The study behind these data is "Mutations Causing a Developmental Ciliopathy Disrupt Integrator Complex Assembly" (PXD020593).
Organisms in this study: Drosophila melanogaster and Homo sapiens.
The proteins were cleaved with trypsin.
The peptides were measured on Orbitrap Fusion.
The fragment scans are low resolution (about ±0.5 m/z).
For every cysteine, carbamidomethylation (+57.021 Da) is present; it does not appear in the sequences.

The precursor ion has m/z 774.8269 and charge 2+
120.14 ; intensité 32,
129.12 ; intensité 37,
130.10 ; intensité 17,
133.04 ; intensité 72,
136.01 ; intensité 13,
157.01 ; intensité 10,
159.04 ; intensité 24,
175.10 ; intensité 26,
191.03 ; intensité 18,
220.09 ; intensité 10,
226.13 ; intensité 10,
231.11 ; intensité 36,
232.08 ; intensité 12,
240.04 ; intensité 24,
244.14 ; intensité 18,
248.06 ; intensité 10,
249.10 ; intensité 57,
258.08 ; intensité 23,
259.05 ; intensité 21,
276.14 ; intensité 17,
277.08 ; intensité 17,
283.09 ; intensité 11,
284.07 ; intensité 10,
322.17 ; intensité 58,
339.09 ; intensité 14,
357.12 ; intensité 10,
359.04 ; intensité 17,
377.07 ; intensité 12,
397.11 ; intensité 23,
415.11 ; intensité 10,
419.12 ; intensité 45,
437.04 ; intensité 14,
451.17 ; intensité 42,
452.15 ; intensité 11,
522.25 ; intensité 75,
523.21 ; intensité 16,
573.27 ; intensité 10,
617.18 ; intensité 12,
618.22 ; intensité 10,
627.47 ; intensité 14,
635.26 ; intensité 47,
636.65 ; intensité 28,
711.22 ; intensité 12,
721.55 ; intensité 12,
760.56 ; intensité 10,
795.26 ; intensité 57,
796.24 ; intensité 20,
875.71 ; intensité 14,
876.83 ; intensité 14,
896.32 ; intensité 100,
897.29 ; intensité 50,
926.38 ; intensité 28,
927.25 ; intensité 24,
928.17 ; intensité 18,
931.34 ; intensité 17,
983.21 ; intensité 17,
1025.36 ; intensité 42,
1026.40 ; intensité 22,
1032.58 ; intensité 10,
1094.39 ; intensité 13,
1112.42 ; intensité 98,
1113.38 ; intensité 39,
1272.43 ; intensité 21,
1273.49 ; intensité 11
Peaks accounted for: 120.14 (imm(F)), 157.01 (y1-H2O), 175.10 (y1), 249.10 (a2), 277.08 (b2), 322.17 (y2), 419.12 (b3-H2O), 437.04 (b3), 451.17 (y3), 452.15 (y3 isotope), 522.25 (y4), 523.21 (y4 isotope), 635.26 (y5), 636.65 (y10++), 795.26 (y6), 796.24 (y6 isotope), 896.32 (y7), 897.29 (y7 isotope), 1025.36 (y8), 1026.40 (y8 isotope), 1094.39 (y9-H2O), 1112.42 (y9), 1113.38 (y9 isotope), 1272.43 (y10), 1273.49 (y10 isotope)
Peptide: EFCSETCIAEFR (0.99)
PTMs: only the fixed ones; Chemical formula: C65H97N17O23S2; Theoretical neutral mass: 1547.6385 Da; Precursor error: +0.5 ppm; Intensity explained: 58%; Source protein: Polycomb protein Scm (Scm, Q9VHA0); Precursor neutral mass: 1547.639 Da; Residues the ladder does not order: E1-F2